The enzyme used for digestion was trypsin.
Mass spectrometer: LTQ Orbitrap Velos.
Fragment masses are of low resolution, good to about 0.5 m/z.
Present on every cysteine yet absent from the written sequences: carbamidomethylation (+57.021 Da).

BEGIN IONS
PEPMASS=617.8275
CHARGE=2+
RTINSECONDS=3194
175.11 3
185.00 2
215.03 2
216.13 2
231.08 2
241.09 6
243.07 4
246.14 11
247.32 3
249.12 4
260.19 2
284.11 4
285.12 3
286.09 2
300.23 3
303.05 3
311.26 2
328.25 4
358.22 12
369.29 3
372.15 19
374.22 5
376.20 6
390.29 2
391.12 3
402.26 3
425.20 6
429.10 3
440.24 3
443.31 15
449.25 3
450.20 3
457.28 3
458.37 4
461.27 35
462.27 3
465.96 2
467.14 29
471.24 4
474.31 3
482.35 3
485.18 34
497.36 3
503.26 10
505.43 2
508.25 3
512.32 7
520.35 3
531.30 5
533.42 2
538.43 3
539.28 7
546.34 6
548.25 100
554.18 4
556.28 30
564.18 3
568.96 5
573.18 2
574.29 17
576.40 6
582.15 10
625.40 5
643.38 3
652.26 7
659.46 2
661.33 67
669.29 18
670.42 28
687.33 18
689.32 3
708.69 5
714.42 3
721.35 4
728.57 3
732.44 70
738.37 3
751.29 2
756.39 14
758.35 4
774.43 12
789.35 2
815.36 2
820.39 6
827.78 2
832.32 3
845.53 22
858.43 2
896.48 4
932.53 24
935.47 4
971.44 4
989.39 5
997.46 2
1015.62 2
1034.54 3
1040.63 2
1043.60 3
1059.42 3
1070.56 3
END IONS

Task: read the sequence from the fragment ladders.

The precursor appears at m/z 617.8275 with charge 2+; its neutral mass is 1233.640 Da.

Reading from the C-terminal end, the y series starts at water plus a proton (19.018):
y1 175.11: +156.09 = R
y2 246.14: +71.03 = A
y3 374.22: +128.08 = K/Q
y4 461.27: +87.05 = S
y5 548.25: +86.98 = S
y6 661.33: +113.08 = L/I
y7 732.44: +71.11 = A
y8 845.53: +113.09 = L/I
y9 932.53: +87.00 = S
End of the y ladder to MH+: 302.12 = an unassigned stretch

b series, read from the N-terminus, starting from a proton (1.007):
b ion 303.05: +302.04 = an unassigned stretch
b ion 503.26: +200.21 = perhaps A + E, or L/I + S, or T + V (order unknown)
b ion 574.29: +71.03 = A
b ion 687.33: +113.04 = L/I
b ion 774.43: +87.10 = S

Reading, N- to C-terminus: [302.04]SLALSS(K/Q)AR (unresolved stretches are given as masses). L is written for L/I.

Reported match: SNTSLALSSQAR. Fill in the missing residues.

302.04: SNT, 302.123 by calculation
Total: 1233.631 Da calculated, 1233.640 Da from the precursor.

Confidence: 99%
Assignments: y1 175.11, b2-NH3 185.00, y2 246.14, b3 303.05, b4-H2O 372.15, y3 374.22, y4-H2O 443.31, y4 461.27, y4 iso1 462.27, y9(2+) 467.14, b5-H2O 485.18, b5 503.26, y5-NH3 531.30, y5 548.25, b6-H2O 556.28, b6 574.29, y6-H2O 643.38, y6 661.33, b7-H2O 669.29, b7-NH3 670.42, b7 687.33, y7-H2O 714.42, y7 732.44, b8-H2O 756.39, b8 774.43, y8 845.53, y9 932.53, y10-H2O 1015.62, b11-NH3 1043.60